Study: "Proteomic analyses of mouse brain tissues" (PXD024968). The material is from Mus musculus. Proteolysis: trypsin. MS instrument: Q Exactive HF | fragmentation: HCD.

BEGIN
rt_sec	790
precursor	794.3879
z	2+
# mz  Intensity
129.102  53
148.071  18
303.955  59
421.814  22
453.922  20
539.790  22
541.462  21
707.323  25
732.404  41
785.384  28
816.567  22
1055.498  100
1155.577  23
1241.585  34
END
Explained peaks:
  707.323 b13++
  732.404 y7+
  785.384 prec-H2O++
  1055.498 y9+
  1241.585 y11+
Assignment: KSMSVYC(cam)SPAKSSR, 0.90
Modifications: carbamidomethylation on C7 | Molecular formula: C65H110N20O22S2 | Calculated monoisotopic mass: 1586.7545 Da | Matched intensity: 47% | Bond coverage: 4 of 13 | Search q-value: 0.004 | Stretches of unproven order: K1-M3, S4-V5, Y6-C7, S8-S13